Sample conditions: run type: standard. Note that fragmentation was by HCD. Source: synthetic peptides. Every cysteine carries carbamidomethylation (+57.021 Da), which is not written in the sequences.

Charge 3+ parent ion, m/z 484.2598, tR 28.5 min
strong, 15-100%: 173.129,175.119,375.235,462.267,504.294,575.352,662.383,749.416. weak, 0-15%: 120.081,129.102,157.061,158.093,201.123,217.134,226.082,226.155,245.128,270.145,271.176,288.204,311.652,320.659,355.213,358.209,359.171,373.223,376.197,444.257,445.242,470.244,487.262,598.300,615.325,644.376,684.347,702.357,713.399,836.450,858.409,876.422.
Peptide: KPFNQSSSLSSLR
Match confidence: very strong
Elemental formula: C62H103N19O21
Calculated monoisotopic mass: 1449.7576 Da
Intensity explained: 87%
Bonds covered: 11 of 12
Order not shown by the fragments: K1-P2
Fragment annotation:
imm F: 120.08
y1-NH3: 158.09
internal SL-CO: 173.13
y1: 175.12
internal SL: 201.12
internal PF-CO: 217.13
b2: 226.16
internal PF: 245.13
y2-NH3: 271.18
y2: 288.20
b3-H2O: 355.21
y3-NH3: 358.21
internal PFN: 359.17
b3: 373.22
y3: 375.24
y4-H2O: 444.26
y4-NH3: 445.24
y4: 462.27
b4-NH3: 470.24
b4: 487.26
y5: 575.35
b5-NH3: 598.30
b5: 615.33
y6-H2O: 644.38
y6: 662.38
b6-H2O: 684.35
b6: 702.36
y7: 749.42
y8: 836.45
b8-H2O: 858.41
b8: 876.42